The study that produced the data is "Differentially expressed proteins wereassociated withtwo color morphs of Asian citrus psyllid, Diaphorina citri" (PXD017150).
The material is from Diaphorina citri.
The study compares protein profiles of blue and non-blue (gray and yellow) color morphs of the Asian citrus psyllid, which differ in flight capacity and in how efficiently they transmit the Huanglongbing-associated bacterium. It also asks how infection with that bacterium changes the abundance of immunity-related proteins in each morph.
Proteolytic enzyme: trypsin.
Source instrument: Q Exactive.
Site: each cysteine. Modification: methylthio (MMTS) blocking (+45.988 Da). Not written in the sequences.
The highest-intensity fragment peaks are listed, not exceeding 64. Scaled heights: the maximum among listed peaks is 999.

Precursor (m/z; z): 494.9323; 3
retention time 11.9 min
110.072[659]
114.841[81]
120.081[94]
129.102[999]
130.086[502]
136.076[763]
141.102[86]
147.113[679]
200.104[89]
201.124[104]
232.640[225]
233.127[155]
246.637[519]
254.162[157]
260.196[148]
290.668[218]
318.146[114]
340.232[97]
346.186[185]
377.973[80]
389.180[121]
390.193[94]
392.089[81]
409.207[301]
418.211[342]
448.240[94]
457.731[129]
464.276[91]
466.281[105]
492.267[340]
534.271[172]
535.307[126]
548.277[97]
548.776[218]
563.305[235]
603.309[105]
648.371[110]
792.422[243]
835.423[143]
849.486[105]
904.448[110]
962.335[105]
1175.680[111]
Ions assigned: 110.072 -> immonium H, 129.102 -> y1-H2O, 130.086 -> y1-NH3, 136.076 -> immonium Y, 147.113 -> y1, 200.104 -> internal AQ, 246.637 -> b4^2+, 254.162 -> b2, 260.196 -> y2, 318.146 -> internal GPY, 346.186 -> b6^2+, 389.180 -> internal PYQ, 409.207 -> b8-H2O^2+, 418.211 -> b8^2+, 457.731 -> b9-H2O^2+, 464.276 -> a4, 492.267 -> b4, 535.307 -> a5, 548.277 -> b10^2+, 563.305 -> b5, 648.371 -> y5, 792.422 -> y7, 835.423 -> b8
Proposed peptide: RPTHAQSGPYQIK (prob. 0.99)
Formula: C65H103N21O19
Calculated mass: 1481.7739 Da
Intensity explained: 74%
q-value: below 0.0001
Species: Diaphorina citri
Neutral mass: 1481.775 Da